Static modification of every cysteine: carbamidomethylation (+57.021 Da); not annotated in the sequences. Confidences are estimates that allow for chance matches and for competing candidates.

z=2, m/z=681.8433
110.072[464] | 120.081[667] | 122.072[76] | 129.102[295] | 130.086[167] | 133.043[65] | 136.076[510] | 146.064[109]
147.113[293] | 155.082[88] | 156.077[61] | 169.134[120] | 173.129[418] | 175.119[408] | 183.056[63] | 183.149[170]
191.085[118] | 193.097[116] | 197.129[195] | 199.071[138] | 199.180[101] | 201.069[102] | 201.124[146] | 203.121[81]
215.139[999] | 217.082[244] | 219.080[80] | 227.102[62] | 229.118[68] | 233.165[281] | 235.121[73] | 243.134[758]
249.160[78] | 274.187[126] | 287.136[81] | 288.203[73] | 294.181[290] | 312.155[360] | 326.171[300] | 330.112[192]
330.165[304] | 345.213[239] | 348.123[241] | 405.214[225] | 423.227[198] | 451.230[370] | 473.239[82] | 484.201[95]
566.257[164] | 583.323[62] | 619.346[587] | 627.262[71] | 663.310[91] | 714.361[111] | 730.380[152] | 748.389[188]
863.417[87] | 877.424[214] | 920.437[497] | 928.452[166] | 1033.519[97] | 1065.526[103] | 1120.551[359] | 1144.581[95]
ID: IESLGDEPVEFK (confidence 99%)
PTMs: none; Elemental formula: C61H95N13O22; Calculated mass: 1361.6715 Da; Explained intensity: 60%; Bonds covered: 9 of 11; Order not fixed by the main ion series: I1-E2, P8-V9
Interpreted peaks: y1 = 147.113 | y2 = 294.181 | y3 = 423.227 | y5 = 619.346 | y6 = 748.389 | y7 = 863.417 | y8 = 920.437 | y9 = 1033.519 | y10 = 1120.551 | b2 = 243.134 | b3 = 330.165 | y1-H2O = 129.102 | y1-NH3 = 130.086 | y3-H2O = 405.214 | y6-H2O = 730.380 | b3-H2O = 312.155 | a2 = 215.139 | int(PV-CO) = 169.134 | int(SL-CO) = 173.129 | int(PV) = 197.129 | int(ES-H2O) = 199.071 | int(SL) = 201.124 | int(ES) = 217.082 | int(EP) = 227.102 | int(VE) = 229.118 | int(EPV) = 326.171 | int(PVEF) = 473.239 | F immonium = 120.081

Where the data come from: Species in the dataset: Spodoptera frugiperda and Trichoplusia ni. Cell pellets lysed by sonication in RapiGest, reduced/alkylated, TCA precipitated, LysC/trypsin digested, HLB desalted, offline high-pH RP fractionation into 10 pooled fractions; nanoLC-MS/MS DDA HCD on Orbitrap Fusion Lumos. Sample details: strain: Sf21; material: cells; extract: tryptic peptides, high pH reversed-phase prefractionated; method: MaxQuant Andromeda peak list, HCD FTMS. Digestion was done with trypsin. Fragment peaks have been charge-reduced to 1+ wherever their charge could be determined.